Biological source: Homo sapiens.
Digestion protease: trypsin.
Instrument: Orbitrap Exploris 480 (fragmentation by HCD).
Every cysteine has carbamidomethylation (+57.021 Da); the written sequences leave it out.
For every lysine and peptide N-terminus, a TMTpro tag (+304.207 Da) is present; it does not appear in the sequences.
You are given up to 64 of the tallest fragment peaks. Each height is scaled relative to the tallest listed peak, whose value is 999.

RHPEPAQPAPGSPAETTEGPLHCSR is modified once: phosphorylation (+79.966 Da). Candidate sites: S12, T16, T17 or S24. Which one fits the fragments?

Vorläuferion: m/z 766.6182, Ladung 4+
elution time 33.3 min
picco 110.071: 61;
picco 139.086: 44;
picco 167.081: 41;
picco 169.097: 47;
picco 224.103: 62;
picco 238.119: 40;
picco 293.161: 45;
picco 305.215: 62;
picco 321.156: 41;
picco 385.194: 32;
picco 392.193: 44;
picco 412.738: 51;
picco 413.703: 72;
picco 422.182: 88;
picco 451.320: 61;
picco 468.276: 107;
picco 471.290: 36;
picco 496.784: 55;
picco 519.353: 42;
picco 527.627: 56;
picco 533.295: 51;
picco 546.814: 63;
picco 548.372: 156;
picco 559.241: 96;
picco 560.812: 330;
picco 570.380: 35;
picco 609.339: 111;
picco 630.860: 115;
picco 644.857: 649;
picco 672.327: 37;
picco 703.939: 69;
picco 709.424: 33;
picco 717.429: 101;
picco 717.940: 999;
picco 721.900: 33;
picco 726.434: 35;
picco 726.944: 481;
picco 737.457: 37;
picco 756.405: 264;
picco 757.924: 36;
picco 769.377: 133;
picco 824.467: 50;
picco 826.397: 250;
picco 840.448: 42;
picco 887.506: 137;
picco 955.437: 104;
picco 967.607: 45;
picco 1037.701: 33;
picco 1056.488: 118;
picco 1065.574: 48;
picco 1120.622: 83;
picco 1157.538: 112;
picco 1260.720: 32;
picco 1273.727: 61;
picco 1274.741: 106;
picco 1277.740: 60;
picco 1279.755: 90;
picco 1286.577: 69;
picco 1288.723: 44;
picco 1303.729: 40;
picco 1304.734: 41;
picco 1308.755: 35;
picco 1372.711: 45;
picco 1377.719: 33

Modified at S12: RHPEPAQPAPGS(ph)PAETTEGPLHCSR. The observation of y10 at 1157.538 and y11 at 1286.577 is consistent with S12 and inconsistent with T16. A modification at S12 accounts for y9 at 1056.488, y10 at 1157.538 and y11 at 1286.577, whereas one at T17 does not. There is a fit between y6 at 769.377, y7 at 826.397 and y9 at 1056.488 and S12, and none between y6 at 769.377, y7 at 826.397 and y9 at 1056.488 and S24.

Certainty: very strong, 99%
Peaks accounted for: 644.857 b9++ | 560.812 b7++ | 756.405 b12-H3PO4++ | 826.397 y7 | 769.377 y6 | 1056.488 y9 | 1157.538 y10 | 609.339 b8++ | 955.437 y8 | 559.241 y4 | 422.182 y3 | 1120.622 b7 | 413.703 y7++ | 1286.577 y11 | 305.215 whole tag | 110.071 Imm-H | 496.784 b6++ | 412.738 b4++ | 824.467 b4 | 169.097 internal PA | 840.448 b14-H3PO4++ | 672.327 y5 | 570.380 a2 | 721.900 b11++ | 385.194 y6++